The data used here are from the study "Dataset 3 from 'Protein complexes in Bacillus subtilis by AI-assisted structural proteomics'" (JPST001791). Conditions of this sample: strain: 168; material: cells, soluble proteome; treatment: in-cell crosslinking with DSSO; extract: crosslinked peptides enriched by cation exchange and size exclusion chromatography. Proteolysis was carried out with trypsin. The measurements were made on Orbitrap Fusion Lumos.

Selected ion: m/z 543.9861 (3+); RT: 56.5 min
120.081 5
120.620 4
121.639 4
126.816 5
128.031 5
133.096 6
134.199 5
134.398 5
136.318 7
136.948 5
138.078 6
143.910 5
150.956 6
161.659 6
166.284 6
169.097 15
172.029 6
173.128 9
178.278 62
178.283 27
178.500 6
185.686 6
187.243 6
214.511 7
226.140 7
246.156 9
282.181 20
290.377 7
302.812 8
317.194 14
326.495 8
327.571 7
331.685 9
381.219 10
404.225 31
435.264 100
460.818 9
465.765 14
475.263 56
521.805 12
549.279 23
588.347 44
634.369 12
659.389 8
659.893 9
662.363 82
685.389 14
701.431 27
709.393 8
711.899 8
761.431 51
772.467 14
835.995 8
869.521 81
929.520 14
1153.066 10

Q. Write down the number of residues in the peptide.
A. 17 residues.

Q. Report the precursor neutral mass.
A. It comes to 1628.936 Da, via (m/z − 1.00728) × 3.

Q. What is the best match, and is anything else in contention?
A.
1. GHPSAVIVPALIASAAR, probability 99%

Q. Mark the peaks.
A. 246.16: y2, 317.19: y3, 404.23: y4, 475.26: y5, 588.35: y6, 701.43: y7, 772.47: y8, 869.52: y9, 435.26: y9^2+, 549.28: b6, 662.36: b7, 331.69: b7^2+, 761.43: b8, 381.22: b8^2+, 929.52: b10, 521.81: b11^2+, 634.37: a7, 169.10: internal PA, 282.18: internal PAL

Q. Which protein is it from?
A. Uncharacterized protein YxeQ (yxeQ, P54956), residues 101 to 117.